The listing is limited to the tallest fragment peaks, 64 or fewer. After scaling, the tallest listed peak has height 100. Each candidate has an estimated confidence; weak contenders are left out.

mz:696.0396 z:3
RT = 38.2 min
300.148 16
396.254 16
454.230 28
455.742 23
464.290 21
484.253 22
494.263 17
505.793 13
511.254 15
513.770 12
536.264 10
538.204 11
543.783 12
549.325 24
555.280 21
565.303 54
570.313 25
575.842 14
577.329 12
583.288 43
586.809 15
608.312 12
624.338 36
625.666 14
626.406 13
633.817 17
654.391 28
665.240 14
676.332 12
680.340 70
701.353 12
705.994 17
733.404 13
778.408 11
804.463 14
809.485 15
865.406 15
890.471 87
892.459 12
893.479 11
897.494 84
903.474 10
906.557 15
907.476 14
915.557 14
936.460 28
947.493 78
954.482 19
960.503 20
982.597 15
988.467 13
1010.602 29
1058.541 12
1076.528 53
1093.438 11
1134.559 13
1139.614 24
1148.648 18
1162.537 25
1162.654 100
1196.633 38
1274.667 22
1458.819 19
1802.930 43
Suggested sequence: LIRD[Carbamidomethyl]VWGIEGPIDAAFTR
Estimated confidence: 30%
Also possible: [Carbamidomethyl]-LIRDVWGIEGPIDAAFTR - 25%
Localization is not certain.
Measured neutral mass: 2085.097 Da
Matched peaks (first sequence): 494.26 y4; 565.30 y5; 680.34 y6; 890.47 y8; 947.49 y9; 1076.53 y10; 654.39 b5; 897.49 b7; 505.79 b8++; 1139.61 b9; 570.31 b9++; 1196.63 b10; 1058.54 y10-H2O; 586.81 y11-NH3++

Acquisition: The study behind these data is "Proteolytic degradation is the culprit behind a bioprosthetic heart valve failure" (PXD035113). Sample from Homo sapiens. Protein digestion was performed with trypsin. Acquisition was done on maXis.